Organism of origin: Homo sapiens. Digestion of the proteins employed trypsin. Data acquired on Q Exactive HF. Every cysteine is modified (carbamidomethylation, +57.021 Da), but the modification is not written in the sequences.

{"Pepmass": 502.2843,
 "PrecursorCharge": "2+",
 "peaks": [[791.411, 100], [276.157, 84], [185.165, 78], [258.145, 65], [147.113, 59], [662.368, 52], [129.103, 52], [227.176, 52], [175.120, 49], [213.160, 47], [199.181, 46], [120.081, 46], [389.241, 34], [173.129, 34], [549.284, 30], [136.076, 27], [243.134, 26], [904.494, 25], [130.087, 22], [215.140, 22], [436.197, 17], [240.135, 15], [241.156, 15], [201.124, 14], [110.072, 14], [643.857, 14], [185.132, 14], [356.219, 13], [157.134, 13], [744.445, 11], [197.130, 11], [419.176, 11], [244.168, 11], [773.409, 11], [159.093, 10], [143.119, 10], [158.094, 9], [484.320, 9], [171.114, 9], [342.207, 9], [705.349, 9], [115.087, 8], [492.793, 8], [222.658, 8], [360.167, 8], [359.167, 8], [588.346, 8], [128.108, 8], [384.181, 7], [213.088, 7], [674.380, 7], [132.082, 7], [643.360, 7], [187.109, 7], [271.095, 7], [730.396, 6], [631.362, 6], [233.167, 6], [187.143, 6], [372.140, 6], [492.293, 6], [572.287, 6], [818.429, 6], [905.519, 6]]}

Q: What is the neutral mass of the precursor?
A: 1002.554 Da, which is the difference m/z − 1.00728 multiplied by 2.

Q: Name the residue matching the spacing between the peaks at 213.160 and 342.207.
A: With a residue mass of 129.043, glutamate (E) matches the gap of 129.047.

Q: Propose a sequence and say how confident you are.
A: VLELICTR
Match confidence: 99%

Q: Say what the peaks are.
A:
158.094  y1-17
175.120  y1
185.165  a2
213.160  b2
342.207  b3
356.219  int(LEL)
419.176  y3-17
436.197  y3
549.284  y4
662.368  y5
791.411  y6
904.494  y7